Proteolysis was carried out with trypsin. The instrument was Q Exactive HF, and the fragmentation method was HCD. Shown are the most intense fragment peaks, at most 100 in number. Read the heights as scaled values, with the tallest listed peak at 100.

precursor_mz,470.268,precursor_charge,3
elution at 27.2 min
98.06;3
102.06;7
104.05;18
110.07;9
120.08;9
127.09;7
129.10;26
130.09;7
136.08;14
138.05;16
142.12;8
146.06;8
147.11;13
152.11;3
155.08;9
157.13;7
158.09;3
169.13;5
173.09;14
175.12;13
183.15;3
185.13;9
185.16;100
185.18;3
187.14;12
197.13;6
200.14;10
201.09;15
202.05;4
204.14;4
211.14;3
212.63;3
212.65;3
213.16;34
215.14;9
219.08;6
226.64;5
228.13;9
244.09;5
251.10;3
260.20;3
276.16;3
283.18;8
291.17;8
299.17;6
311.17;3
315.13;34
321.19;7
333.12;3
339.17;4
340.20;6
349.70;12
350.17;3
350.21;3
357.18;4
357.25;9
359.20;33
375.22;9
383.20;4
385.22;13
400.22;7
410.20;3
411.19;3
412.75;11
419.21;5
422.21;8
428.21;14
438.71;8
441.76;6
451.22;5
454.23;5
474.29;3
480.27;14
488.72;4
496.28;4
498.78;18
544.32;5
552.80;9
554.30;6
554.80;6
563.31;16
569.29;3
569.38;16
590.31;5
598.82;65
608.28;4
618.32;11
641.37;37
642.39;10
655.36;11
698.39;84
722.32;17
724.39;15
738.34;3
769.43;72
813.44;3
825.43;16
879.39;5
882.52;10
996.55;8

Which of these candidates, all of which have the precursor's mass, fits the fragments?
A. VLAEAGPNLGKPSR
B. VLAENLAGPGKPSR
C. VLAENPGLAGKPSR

B fits best. The number of matched b and y ions is 9 for A, 17 for B and 11 for C.

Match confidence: 99%
Identified fragments: 102.06 imm. E | 127.09 int(GP-CO) | 155.08 int(GP) | 157.13 int(LA-CO) | 158.09 y1-NH3 | 173.09 int(AE-CO) | 175.12 y1 | 185.13 int(LA) | 185.16 a2 | 200.14 int(NL-CO) | 201.09 int(AE) | 213.16 b2 | 228.13 int(NL) | 244.09 int(EN) | 283.18 int(PGK) | 299.17 int(NLA) | 315.13 int(AEN) | 321.19 y6++ | 339.17 int(ENL-H2O) | 340.20 int(GPGK) | 349.70 y7++ | 357.18 int(ENL) | 359.20 y3 | 385.22 y8++ | 428.21 int(LAEN) | 441.76 y9++ | 498.78 y10++ | 544.32 y5 | 554.30 y11-H2O++ | 554.80 y11-NH3++ | 563.31 y11++ | 590.31 y12-NH3++ | 598.82 y12++ | 641.37 y6 | 655.36 y13++ | 698.39 y7 | 769.43 y8 | 882.52 y9 | 996.55 y10
Probable second peptide in the scan: AM[Oxidation]NWMSGK (2+, m/z 470.70): 147.11 y1 | 204.14 y2 | 219.08 b2 | 291.17 y3 | 333.12 b3 | 422.21 y4 | 608.28 y5 | 722.32 y6